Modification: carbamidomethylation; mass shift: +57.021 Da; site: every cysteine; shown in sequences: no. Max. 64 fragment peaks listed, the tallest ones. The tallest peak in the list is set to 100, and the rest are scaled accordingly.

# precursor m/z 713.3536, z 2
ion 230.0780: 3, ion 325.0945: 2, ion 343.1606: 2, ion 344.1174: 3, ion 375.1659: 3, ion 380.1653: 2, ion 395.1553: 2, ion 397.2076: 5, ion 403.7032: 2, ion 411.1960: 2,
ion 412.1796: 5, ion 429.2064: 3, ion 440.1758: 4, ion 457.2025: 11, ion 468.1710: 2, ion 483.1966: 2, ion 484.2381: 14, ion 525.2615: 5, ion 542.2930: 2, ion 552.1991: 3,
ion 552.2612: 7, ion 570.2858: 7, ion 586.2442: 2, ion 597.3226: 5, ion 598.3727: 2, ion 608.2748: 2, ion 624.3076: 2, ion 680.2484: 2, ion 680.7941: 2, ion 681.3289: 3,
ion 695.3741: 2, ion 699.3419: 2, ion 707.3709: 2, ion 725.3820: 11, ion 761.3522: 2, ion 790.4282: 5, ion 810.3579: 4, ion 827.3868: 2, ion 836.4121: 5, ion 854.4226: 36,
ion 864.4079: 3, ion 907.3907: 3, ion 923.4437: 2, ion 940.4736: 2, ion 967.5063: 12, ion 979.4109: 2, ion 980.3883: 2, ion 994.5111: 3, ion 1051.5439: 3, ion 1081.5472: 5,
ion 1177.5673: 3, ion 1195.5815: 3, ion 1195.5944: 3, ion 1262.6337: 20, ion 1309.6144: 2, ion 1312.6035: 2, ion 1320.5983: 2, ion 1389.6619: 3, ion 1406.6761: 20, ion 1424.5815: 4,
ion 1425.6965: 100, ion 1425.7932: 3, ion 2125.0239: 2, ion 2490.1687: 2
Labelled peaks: 1425.70: precursor, 1262.63: y12, 790.43: y7, 994.51: y9, 1051.54: y10, 375.17: b3
Possible identities:
- YPNGGFTAEQITK, tentative, 60%

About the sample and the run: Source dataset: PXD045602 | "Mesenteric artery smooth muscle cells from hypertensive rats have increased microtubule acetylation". Taxon: Rattus norvegicus. Mesenteric arteries (100 µg) immunoprecipitated with anti-acetylated tubulin antibodies, eluted, modified FASP, trypsin plus Glu-C digestion, STAGE-tip cleanup; timsTOF Pro LC-MS/MS. Recorded for this sample: material: mesenteric artery; extract: anti-acetylated tubulin immunoprecipitation, trypsin and Glu-C digest. The protease here was trypsin. Instrument of acquisition: timsTOF Pro. Fragment m/z values are singly charged equivalents where a charge could be assigned, and as recorded otherwise.